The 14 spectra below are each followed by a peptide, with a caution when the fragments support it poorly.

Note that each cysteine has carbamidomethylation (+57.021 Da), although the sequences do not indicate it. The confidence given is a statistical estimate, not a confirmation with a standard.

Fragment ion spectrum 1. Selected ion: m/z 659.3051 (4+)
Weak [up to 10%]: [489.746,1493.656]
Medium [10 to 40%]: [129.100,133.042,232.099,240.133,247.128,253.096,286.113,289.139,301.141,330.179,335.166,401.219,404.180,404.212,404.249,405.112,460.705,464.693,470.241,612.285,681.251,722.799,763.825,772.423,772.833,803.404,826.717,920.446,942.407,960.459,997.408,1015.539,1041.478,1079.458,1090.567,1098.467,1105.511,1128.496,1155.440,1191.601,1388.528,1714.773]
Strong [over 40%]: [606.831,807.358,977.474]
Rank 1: GVCKDHACIGTEDTIGICNEEKK - fairly confident
Modifications: only the fixed ones; Share of listed intensity explained: 46%; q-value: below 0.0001; Stretches of unproven order: G1-V2, C3-C8, T11-D13, C18-E20, E21-K23
Matched peaks: {"y3": 404.249, "y6": 807.358, "y6++": 404.180, "y7": 920.446, "y8": 977.474, "y9": 1090.567, "y10": 1191.601, "y21+++": 826.717, "b8++": 464.693, "b9": 1041.478, "b10": 1098.467, "b14++": 772.833, "b16": 1714.773, "y8-NH3": 960.459, "b14-H2O++": 763.825, "a2": 129.100, "imm(C(cam))": 133.042}

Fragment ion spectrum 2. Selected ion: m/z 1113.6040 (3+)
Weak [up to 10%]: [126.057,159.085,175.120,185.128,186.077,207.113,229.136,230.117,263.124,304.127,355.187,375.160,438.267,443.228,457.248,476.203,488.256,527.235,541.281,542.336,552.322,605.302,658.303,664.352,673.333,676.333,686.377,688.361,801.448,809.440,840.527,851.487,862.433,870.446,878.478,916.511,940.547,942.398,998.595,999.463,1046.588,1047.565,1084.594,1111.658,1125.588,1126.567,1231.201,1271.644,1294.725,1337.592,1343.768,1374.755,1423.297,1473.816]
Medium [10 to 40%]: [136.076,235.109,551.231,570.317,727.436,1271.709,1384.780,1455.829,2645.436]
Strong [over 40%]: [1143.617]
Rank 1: AYASTSIGGATGLIVSAYSIALKPPASFLEGVAR - fairly confident
Modifications: none; Share of listed intensity explained: 46%; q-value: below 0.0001; Stretches of unproven order: A1-Y2, A3-S4, S6-I7, G9-I20, P24-A26, S27-A33
Matched peaks: {"y1": 175.120, "y8": 878.478, "y11": 1143.617, "y12": 1271.709, "y13": 1384.780, "y14": 1455.829, "y26++": 1294.725, "y27": 2645.436, "y29++": 1423.297, "y30++": 1473.816, "b2": 235.109, "y11-H2O": 1125.588, "b4-H2O": 375.160, "b7-H2O": 676.333, "a2": 207.113, "int IA": 185.128, "imm(Y)": 136.076}

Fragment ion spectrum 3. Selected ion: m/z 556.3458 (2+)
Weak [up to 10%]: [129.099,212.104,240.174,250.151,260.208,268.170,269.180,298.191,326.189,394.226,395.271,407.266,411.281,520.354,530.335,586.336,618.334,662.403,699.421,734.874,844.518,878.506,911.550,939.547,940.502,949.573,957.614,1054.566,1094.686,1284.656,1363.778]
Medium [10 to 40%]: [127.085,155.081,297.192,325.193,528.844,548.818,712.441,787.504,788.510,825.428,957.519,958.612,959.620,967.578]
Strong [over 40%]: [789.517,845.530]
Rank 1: GPLGPGLIFLK - confident
Modifications: none; Share of listed intensity explained: 26%; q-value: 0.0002; Stretches of unproven order: G1-P2, P5-L7, F9-K11
Matched peaks: {"y3": 407.266, "y4": 520.354, "y7": 787.504, "y8": 844.518, "y9": 957.614, "b2": 155.081, "b3": 268.170, "b4": 325.193, "b3-H2O": 250.151, "a2": 127.085, "a3": 240.174, "a4": 297.192, "int GPG": 212.104}

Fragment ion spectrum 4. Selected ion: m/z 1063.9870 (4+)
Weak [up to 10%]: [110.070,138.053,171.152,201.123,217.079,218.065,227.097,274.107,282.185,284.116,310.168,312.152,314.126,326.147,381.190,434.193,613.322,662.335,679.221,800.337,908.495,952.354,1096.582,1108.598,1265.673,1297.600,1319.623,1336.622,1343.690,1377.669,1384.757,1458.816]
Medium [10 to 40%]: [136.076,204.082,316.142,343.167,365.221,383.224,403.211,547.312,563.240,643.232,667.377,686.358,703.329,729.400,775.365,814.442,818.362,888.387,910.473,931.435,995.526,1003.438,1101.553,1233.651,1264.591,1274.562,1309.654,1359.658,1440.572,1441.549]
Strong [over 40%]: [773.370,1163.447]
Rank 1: MDDKDATAICQPSAGVHIVMPGYYSPESMGLLDPATSDGR - tentative
Matched peaks: {"y4": 434.193, "y7": 703.329, "y8": 818.362, "y9": 931.435, "y11": 1101.553, "y13": 1319.623, "y15++": 773.370, "y7-H2O++": 343.167, "imm(H)": 110.070, "imm(Y)": 136.076}

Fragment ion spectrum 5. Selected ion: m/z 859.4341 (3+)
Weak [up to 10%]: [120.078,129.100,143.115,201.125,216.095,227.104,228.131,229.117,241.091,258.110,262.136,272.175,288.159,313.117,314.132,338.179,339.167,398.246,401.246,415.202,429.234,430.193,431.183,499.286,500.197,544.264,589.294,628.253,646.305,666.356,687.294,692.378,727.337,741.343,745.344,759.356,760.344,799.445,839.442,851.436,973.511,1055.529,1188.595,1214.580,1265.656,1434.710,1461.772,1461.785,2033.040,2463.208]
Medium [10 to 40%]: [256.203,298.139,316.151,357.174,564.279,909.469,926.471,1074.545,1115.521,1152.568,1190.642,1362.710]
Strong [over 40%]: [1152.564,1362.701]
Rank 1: ISDIDSQVQEVPLPESFKPEYR - confident
Modifications: none; Share of listed intensity explained: 62%; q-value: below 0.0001; Stretches of unproven order: V8-E10, P19-E20, Y21-R22
Matched peaks: {"y2": 338.179, "y4": 564.279, "y5": 692.378, "y6": 839.442, "y7": 926.471, "y8": 1055.529, "y9": 1152.568, "y10": 1265.656, "y11": 1362.701, "y12": 1461.772, "y15++": 909.469, "y16++": 973.511, "y17": 2033.040, "y18++": 1074.545, "y20++": 1188.595, "y21": 2463.208, "b2": 201.125, "b3": 316.151, "b4": 429.234, "b5": 544.264, "b7": 759.356, "b10": 1115.521, "b11": 1214.580, "y14-NH3++": 851.436, "b3-H2O": 298.139, "b7-H2O": 741.343, "a3": 288.159, "int PE": 227.104, "int DI": 229.117, "int QE": 258.110, "int VQE-H2O": 339.167, "int VQE": 357.174, "int DSQV": 430.193, "imm(F)": 120.078}

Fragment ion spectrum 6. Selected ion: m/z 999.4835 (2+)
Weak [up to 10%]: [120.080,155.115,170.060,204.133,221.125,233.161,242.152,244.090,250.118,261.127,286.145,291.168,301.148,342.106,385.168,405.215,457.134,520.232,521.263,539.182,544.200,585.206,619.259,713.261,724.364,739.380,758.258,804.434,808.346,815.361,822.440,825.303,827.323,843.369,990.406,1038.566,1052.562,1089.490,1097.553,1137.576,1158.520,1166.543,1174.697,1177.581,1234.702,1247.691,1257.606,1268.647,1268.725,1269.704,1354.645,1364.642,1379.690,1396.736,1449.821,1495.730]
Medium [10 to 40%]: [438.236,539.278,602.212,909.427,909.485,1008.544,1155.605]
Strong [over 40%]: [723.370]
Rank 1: WDGDQQLFVSVPSTFSGK - confident
Modifications: none; Share of listed intensity explained: 60%; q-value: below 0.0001; Stretches of unproven order: W1-Q5, Q6-L7, P12-S13, G17-K18
Matched peaks: {"y2": 204.133, "y3": 291.168, "y4": 438.236, "y5": 539.278, "y7": 723.370, "y8": 822.440, "y9": 909.485, "y10": 1008.544, "y11": 1155.605, "y13": 1396.736, "b5": 602.212, "b7": 843.369, "b9": 1089.490, "y5-H2O": 521.263, "y8-H2O": 804.434, "y11-H2O": 1137.576, "b6-NH3": 713.261, "b10-H2O": 1158.520, "b11-H2O": 1257.606, "b12-H2O": 1354.645, "int QL": 242.152, "imm(F)": 120.080}

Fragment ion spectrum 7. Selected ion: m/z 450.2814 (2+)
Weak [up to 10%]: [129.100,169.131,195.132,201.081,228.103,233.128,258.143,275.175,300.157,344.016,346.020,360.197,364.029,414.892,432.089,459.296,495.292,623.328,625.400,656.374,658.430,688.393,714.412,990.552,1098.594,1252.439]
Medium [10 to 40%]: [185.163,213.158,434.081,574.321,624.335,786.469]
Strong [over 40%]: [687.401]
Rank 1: IVLDAIQK - confident
Modifications: none; Share of listed intensity explained: 58%; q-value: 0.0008; Stretches of unproven order: A5-I6, Q7-K8
Matched peaks: {"y2": 275.175, "y4": 459.296, "y5": 574.321, "y6": 687.401, "y7": 786.469, "b2": 213.158, "b6": 625.400, "y2-NH3": 258.143, "a2": 185.163, "int LDA": 300.157}

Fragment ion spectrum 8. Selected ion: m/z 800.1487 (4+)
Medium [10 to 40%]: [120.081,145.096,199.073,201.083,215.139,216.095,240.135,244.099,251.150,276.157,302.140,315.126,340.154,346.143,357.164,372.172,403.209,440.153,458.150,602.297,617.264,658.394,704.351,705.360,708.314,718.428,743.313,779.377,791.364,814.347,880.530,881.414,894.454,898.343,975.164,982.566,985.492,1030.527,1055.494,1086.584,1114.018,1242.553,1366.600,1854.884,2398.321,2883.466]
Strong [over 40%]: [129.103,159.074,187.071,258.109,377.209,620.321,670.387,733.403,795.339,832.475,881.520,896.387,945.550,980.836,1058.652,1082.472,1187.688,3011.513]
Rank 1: DAAGSDSEGDLHLENLEEKEIIVIKDTEK - fairly confident
Modifications: none; Share of listed intensity explained: 42%; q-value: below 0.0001; Stretches of unproven order: D1-A2, S5-D6, S7-E18, K25-D26, E28-K29
Matched peaks: {"y2": 276.157, "y3": 377.209, "y5": 620.321, "y6": 733.403, "y7": 832.475, "y8": 945.550, "y9": 1058.652, "y10": 1187.688, "y11++": 658.394, "y23+++": 894.454, "y25": 2883.466, "y26+++": 980.836, "y27": 3011.513, "b2": 187.071, "b3": 258.109, "b4": 315.126, "y1-H2O": 129.103, "a2": 159.074}

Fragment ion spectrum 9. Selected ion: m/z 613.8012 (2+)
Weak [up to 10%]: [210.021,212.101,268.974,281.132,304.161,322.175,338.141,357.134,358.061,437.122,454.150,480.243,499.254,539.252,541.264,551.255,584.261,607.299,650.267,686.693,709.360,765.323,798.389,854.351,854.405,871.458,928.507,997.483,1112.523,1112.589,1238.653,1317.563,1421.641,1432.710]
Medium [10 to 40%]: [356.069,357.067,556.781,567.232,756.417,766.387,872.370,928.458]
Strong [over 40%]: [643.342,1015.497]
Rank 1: NPSGDIPLEER - confident
Modifications: none; Share of listed intensity explained: 57%; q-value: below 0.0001; Stretches of unproven order: P7-E9, E10-R11
Matched peaks: {"y2": 304.161, "y5": 643.342, "y5++": 322.175, "y6": 756.417, "y7": 871.458, "y8": 928.458, "y9": 1015.497, "y10++": 556.781, "b2": 212.101, "b6": 584.261, "y7-NH3": 854.405, "y9-H2O": 997.483, "y9-H2O++": 499.254, "b4-H2O": 338.141, "b5-NH3": 454.150, "b6-NH3": 567.232}

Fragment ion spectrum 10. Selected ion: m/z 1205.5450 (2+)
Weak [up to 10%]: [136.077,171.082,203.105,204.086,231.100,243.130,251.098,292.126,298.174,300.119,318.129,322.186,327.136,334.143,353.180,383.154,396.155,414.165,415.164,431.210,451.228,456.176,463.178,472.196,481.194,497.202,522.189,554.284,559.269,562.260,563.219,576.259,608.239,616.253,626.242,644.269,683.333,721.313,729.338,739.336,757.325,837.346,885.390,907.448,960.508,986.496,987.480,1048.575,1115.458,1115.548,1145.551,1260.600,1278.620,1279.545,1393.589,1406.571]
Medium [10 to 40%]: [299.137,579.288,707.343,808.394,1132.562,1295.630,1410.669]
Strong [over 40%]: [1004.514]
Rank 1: YYSTEIQDDYQPVTQQEFR - confident
Modifications: none; Share of listed intensity explained: 80%; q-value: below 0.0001; Stretches of unproven order: T4-E5, I6-Q7, F18-R19
Matched peaks: {"y2": 322.186, "y3": 451.228, "y4": 579.288, "y5": 707.343, "y6": 808.394, "y7": 907.448, "y8": 1004.514, "y9": 1132.562, "y10": 1295.630, "y11": 1410.669, "b2": 327.136, "b3": 414.165, "b5": 644.269, "b7": 885.390, "b9": 1115.458, "b11": 1406.571, "y4-NH3": 562.260, "y8-H2O": 986.496, "y8-NH3": 987.480, "y9-NH3": 1115.548, "y10-NH3": 1278.620, "b3-H2O": 396.155, "b4-H2O": 497.202, "b5-H2O": 626.242, "b6-H2O": 739.336, "a2": 299.137, "int YQ": 292.126, "int PVT": 298.174, "int STE-H2O": 300.119, "int STE": 318.129, "int STEI": 431.210, "int YSTE": 481.194, "int PVTQQE": 683.333, "imm(Y)": 136.077}

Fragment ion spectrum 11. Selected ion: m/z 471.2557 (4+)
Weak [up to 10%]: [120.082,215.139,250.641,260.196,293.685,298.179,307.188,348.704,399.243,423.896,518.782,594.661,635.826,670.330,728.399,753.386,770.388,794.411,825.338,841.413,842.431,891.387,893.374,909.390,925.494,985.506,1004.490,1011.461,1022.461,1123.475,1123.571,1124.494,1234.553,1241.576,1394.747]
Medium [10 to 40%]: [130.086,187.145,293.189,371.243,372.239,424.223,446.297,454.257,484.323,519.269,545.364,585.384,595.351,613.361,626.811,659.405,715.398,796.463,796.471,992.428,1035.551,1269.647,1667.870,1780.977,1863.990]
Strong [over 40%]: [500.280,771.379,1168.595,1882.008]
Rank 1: TLREITDQEHNVSVLK - confident
Modifications: none; Share of listed intensity explained: 63%; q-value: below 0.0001; Stretches of unproven order: D7-Q8, S13-V14, L15-K16
Matched peaks: {"y2": 260.196, "y4": 446.297, "y5": 545.364, "y6": 659.405, "y7": 796.471, "y8": 925.494, "y10": 1168.595, "y11": 1269.647, "y14": 1667.870, "y15": 1780.977, "b2": 215.139, "b3": 371.243, "b4": 500.280, "b4++": 250.641, "b5": 613.361, "b5++": 307.188, "y1-NH3": 130.086, "y8-H2O++": 454.257, "y9-H2O": 1035.551, "y9-NH3++": 518.782, "y11-NH3++": 626.811, "b5-H2O": 595.351, "b5-H2O++": 298.179, "b6-H2O++": 348.704, "b13-H2O++": 753.386, "a2": 187.145, "parent": 1882.008}

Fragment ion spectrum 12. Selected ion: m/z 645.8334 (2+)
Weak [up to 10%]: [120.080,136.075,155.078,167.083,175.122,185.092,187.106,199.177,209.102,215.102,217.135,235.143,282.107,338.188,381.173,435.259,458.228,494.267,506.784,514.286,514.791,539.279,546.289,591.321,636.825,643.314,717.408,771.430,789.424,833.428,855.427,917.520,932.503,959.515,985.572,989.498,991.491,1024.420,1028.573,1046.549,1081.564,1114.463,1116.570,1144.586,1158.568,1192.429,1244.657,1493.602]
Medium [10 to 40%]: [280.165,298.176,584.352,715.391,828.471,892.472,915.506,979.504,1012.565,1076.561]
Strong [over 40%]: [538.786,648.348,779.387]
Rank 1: VDPSIMGGM(ox)IVR - confident
Modifications: oxidation on M9; Share of listed intensity explained: 77%; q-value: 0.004; Stretches of unproven order: V1-D2, G8-V11
Matched peaks: {"y1": 175.122, "y5": 591.321, "y6": 648.348, "y7": 779.387, "y8": 892.472, "y9": 979.504, "y10": 1076.561, "y10++": 538.786, "b2": 215.102, "b6": 643.314, "y6-CH4SO": 584.352, "y7-CH4SO": 715.391, "y8-CH4SO": 828.471, "y9-CH4SO": 915.506, "y10-CH4SO": 1012.565, "y10-CH4SO++": 506.784, "b4-H2O": 381.173, "b5-H2O": 494.267, "a2": 187.106, "parent-H2O++": 636.825, "int PS-H2O": 167.083, "int PS": 185.092, "int PSI-H2O": 280.165, "int PSI": 298.176}

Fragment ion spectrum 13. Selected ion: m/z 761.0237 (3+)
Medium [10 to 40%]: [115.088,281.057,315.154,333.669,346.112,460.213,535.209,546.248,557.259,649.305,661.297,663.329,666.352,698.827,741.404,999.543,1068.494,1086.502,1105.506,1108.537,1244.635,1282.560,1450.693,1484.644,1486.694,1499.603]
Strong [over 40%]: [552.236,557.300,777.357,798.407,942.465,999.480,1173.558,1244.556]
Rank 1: SNHVNPQPYASSGGSGPSPSPTR - fairly confident
Modifications: none; Share of listed intensity explained: 57%; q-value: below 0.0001; Stretches of unproven order: S1-P6, P8-A10, G16-S18, P19-R23
Matched peaks: {"y5": 557.300, "y8": 798.407, "y10": 942.465, "y11": 999.480, "y12": 1086.502, "y13": 1173.558, "b6": 649.305, "b7": 777.357, "b10": 1108.537, "b12": 1282.560, "b14++": 698.827, "y12-H2O": 1068.494, "y16-H2O": 1486.694, "b10-NH3++": 546.248, "b13-H2O++": 661.297}

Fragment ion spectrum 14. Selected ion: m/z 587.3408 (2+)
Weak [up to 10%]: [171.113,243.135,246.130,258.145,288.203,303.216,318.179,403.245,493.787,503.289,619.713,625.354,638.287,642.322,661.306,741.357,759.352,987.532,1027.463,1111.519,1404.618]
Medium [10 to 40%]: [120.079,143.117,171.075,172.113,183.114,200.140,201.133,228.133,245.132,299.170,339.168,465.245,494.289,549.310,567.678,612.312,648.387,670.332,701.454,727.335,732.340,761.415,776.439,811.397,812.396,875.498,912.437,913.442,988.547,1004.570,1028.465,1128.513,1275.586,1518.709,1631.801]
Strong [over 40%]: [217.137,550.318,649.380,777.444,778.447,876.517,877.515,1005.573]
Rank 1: AVQVQVFNLR - fairly confident
Modifications: none; Share of listed intensity explained: 13%; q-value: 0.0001; Stretches of unproven order: A1-V2, F7-N8, L9-R10
Matched peaks: {"y2": 288.203, "y4": 549.310, "y5": 648.387, "y6": 776.439, "y7": 875.498, "b2": 171.113, "b3": 299.170, "b6": 625.354, "a2": 143.117, "imm(F)": 120.079}

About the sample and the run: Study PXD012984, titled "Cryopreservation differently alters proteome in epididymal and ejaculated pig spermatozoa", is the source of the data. This sample is of Sus scrofa domesticus origin. The study compares the proteome of fresh and frozen-thawed boar spermatozoa taken from the cauda epididymis and from the ejaculate of the same boars, which differ in how well they survive freezing. Four sperm sources (fresh and frozen-thawed, epididymal and ejaculated) were quantified by SWATH with three technical replicates each. Experimental condition: material: spermatozoa. Protein digestion was performed with trypsin. Acquisition was done on TripleTOF 5600.